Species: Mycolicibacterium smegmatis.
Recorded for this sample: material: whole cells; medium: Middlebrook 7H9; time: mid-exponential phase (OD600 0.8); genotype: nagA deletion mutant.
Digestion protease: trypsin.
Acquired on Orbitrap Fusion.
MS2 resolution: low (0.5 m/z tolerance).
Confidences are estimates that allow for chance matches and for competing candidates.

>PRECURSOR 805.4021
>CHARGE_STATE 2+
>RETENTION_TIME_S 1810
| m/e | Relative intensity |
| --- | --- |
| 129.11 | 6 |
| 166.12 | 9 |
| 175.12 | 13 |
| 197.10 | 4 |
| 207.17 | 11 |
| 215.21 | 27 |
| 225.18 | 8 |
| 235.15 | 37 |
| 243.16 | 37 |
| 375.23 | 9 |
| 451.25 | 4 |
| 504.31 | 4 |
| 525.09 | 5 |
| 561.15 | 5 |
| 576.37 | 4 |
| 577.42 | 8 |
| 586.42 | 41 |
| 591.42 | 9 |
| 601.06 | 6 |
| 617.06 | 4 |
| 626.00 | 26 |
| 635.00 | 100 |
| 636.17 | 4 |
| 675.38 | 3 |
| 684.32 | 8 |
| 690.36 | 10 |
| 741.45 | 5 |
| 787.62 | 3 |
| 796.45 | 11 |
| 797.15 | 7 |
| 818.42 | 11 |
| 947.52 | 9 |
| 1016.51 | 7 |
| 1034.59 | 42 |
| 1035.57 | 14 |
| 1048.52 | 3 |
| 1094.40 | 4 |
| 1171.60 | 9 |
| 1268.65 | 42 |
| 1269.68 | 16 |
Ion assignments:
y1 +R 175.12
y3 +AE 375.23
y4 +E 504.31
y5 +W 690.36
y6 +K 818.42
y7 +E 947.52
y8 +S 1034.59
y9 +H 1171.60
y9(2+) 586.42
y10 +P 1268.65
y10(2+) 635.00
y11(2+) +V 684.32
b2 +EL 243.16
b5 +VPH 576.37
y8-H2O 1016.51
y9-H2O(2+) 577.42
y10-H2O(2+) 626.00
y11-H2O(2+) 675.38
b2-H2O 225.18
a2 215.21
precursor-H2O(2+) 796.45
y8 13C 1035.57
y10 13C 1269.68
Leading candidate: ELVPHSEKWEAER
Confidence: 99%
PTMs: none; Elemental formula: C71H108N20O23; Calculated monoisotopic mass: 1608.7896 Da; Mass error: +0.0 ppm; Matched intensity: 78%; Bond coverage: 10 of 12; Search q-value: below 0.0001; Organism: Mycolicibacterium smegmatis; Stretches of unproven order: E1-L2, A11-E12